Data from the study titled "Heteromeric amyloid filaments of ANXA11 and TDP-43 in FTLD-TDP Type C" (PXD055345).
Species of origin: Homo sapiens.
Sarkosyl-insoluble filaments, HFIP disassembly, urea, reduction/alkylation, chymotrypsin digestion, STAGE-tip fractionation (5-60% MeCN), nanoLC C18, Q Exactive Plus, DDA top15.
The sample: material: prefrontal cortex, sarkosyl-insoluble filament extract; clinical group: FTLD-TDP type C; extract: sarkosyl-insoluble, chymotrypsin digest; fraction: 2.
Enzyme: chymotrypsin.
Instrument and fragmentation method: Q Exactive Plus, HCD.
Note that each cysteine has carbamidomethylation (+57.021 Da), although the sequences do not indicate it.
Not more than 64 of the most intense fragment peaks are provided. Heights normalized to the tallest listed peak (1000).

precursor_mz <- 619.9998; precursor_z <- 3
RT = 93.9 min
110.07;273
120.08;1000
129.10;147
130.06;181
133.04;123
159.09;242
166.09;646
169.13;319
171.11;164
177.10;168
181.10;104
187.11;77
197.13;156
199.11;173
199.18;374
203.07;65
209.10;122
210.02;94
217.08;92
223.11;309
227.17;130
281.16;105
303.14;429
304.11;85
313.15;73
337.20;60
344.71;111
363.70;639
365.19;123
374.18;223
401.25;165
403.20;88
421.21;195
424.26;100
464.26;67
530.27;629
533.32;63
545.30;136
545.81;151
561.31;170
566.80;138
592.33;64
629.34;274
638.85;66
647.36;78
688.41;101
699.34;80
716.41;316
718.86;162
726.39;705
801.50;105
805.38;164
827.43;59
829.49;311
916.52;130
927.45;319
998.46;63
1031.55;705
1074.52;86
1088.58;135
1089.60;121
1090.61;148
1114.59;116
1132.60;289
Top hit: LIERGFLSDTPVGVAHF (prob. 99%)
Modifications: none | Molecular formula: C86H132N22O24 | Calculated monoisotopic mass: 1856.9785 Da | Cleavages seen: 11 of 16 | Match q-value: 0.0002 | Organism: Homo sapiens | Residues the ladder does not order: E3-F6, G13-V14
Peak identities:
110.07	H immonium
120.08	F immonium
166.09	y1
169.13	int PV-CO
171.11	int VA
181.10	int TP-H2O
197.13	int PV
199.11	int TP
199.18	a2
203.07	int SD
209.10	int AH
217.08	int DT
227.17	b2
303.14	y2
304.11	int SDT
363.70	y7^2
365.19	int GVAH
374.18	y3
530.27	y5
561.31	int PVGVAH
566.80	b10^2
629.34	y6
688.41	a6
716.41	b6
726.39	y7
801.50	a7
827.43	y8
829.49	b7
916.52	b8
1031.55	b9
1114.59	b10-H2O
1132.60	b10